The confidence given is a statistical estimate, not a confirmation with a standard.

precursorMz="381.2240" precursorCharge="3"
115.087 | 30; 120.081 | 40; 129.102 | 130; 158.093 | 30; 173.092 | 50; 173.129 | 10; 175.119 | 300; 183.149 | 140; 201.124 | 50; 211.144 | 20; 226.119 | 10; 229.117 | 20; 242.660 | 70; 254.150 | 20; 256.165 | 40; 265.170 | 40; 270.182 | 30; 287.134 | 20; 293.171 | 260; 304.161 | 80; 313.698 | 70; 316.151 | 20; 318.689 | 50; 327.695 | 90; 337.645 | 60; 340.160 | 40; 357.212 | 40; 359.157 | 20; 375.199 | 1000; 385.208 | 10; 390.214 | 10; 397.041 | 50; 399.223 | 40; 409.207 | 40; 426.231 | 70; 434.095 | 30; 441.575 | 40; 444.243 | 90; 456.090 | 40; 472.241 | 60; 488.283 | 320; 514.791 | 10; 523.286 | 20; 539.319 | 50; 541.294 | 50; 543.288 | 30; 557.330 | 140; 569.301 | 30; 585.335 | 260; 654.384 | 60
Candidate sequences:
#1 LKDLSPIAER (prob. 0.98)
Calculated mass: 1140.6503 Da | Backbone bonds with an ion: 7 of 9 | Protein match: Voltage-gated potassium channel subunit beta-1 (Kcnab1, P63143) | Organism: Mus musculus | Residues the ladder does not order: K2-D3, L4-S5
Marked peaks:
175.12 y1
304.16 y2
375.20 y3
488.28 y4
585.34 y5
293.17 y5(2+)
514.79 y9(2+)
357.21 b3
557.33 b5
654.38 b6
327.70 b6(2+)
158.09 y1-17
287.13 y2-17
539.32 b5-18
318.69 b6-18(2+)
173.13 internal LS-28
183.15 internal PI-28
201.12 internal LS
211.14 internal PI
229.12 internal DL
316.15 internal DLS
444.24 internal KDLS

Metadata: The sample under study is from Mus musculus. Sample details: material: brain. Digestion enzyme: trypsin. Run on Q Exactive.